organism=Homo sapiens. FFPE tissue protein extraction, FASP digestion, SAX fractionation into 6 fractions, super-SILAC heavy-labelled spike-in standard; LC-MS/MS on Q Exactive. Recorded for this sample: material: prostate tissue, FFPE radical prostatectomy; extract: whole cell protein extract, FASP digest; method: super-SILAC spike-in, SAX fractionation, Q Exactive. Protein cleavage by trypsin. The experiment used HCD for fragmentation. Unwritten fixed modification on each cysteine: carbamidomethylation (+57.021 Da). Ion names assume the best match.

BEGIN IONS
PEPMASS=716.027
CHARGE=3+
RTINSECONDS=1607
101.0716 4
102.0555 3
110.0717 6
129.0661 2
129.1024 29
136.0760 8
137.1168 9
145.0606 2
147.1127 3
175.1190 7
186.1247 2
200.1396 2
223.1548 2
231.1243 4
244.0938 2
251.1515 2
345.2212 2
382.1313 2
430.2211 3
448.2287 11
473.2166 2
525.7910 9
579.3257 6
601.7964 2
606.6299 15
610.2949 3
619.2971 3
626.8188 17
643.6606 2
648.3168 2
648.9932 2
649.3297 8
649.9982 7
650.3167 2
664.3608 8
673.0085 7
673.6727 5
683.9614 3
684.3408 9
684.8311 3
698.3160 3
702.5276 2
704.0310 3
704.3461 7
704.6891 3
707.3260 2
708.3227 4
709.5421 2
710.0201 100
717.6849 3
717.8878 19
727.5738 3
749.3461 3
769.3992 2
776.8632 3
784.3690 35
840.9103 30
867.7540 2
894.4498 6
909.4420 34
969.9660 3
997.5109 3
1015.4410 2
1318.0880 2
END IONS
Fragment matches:
mz,ion
102.0555,a1
110.0717,imm. H
136.0760,imm. Y
175.1190,y1
200.1396,int AK
223.1548,int HI-CO
251.1515,int HI
345.2212,y3
448.2287,b4-H2O
525.7910,y8²⁺
579.3257,b5
606.6299,y15³⁺
626.8188,y10²⁺
649.3297,y16³⁺
673.0085,y17³⁺
684.3408,y11²⁺
710.0201,p-H2O³⁺
749.3461,y6-NH3
784.3690,y13²⁺
840.9103,y14²⁺
909.4420,y15²⁺
Matches:
* EAKHIAEDSDRKYEEVAR | 0.90
Molecular formula: C90H144N28O33
Share of listed intensity explained: 64%
Bond coverage: 10 of 17
Protein: Tropomyosin beta chain (TPM2, P07951)
Location: 150-167
Observed mass: 2145.059 Da